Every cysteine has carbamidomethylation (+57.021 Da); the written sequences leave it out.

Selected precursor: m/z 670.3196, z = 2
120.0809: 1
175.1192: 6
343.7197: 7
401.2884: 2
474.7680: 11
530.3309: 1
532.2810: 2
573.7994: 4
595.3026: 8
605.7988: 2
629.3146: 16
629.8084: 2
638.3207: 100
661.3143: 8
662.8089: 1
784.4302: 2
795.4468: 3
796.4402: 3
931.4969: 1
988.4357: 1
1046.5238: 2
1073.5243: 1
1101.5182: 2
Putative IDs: {"EM[Oxidation]DFDREIIR": "99%"}
Modifications: oxidation on M2 | Molecular formula: C56H90N16O20S | Calculated mass: 1338.6238 Da | Precursor error: +0.6 ppm | Intensity explained: 82% | Backbone bonds with an ion: 7 of 9 | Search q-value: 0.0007 | Measured neutral mass: 1338.625 Da | Order not fixed by the main ion series: F4-D5
Assignments: precursor-64^2+ = 638.3207, y7^2+ = 474.7680, precursor-18^2+ = 661.3143, y5^2+ = 343.7197, y1 = 175.1192, y9-64^2+ = 573.7994, y6-17 = 784.4302, y8-17 = 1046.5238, b9-64 = 1101.5182, y8^2+ = 532.2810, y3 = 401.2884, y9^2+ = 605.7988, b8-64 = 988.4357, y4 = 530.3309, y7-17 = 931.4969, imm. F = 120.0809

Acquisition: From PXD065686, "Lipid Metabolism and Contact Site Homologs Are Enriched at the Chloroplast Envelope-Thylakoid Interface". Origin (species): Lathyrus oleraceus. Recorded for this sample: material: chloroplast membrane fraction; extract: sucrose gradient membrane fraction, in-gel tryptic digest. Proteins were subjected to digestion with trypsin. What were the spectra measured on? Orbitrap Eclipse.